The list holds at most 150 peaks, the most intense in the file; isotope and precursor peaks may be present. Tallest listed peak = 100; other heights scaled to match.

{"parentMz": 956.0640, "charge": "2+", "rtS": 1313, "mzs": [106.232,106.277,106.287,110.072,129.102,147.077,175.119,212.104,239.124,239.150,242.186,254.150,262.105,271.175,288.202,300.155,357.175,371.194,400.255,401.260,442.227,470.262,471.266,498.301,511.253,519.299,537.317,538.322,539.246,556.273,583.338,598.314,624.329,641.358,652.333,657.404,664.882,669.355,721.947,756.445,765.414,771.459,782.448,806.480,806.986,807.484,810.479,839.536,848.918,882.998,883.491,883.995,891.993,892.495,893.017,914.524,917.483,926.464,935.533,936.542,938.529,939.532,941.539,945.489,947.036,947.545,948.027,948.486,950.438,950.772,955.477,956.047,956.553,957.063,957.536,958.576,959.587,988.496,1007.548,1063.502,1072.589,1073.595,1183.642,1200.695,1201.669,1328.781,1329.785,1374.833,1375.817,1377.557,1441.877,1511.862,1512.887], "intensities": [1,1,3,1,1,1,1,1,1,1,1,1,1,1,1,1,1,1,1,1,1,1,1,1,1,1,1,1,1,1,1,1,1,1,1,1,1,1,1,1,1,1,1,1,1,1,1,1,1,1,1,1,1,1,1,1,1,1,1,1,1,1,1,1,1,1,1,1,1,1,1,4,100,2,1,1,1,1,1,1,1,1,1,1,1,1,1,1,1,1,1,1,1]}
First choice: ALDAVLKKHGLLDHPGVK
Posterior probability: 99%
Modifications: none; Precursor error: +1.7 ppm; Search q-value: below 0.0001; Order not fixed by the main ion series: A1-D3, G10-L11, P15-V17
Ion assignments:
imm H 110.07
y1-H2O 129.10
int. PGV 254.15
b3 300.16
b4 371.19
y4 400.26
y4 isotope 401.26
b5 470.26
b5 isotope 471.27
y5 537.32
y5 isotope 538.32
b6 583.34
y6 652.33
y12++ 664.88
b14++ 756.45
y7 765.41
y15++ 806.48
y15++ isotope 806.99
y15++ 2nd isotope 807.48
b8 839.54
b17++ 883.00
y9 935.53
y9 isotope 936.54
precursor-NH3++ 947.55
b9-H2O 958.58
b9-H2O isotope 959.59
y10 1072.59
y10 isotope 1073.60
y11-NH3 1183.64
y11 1200.70
y12 1328.78
y12 isotope 1329.79
b13 1374.83
y13 1441.88
b14 1511.86

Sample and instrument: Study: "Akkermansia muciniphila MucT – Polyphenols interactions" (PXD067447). The sample analysed here came from Akkermansia muciniphila ATCC BAA-835. The protease used was trypsin. Fragment spectra were generated by HCD and measured on Orbitrap Exploris 480.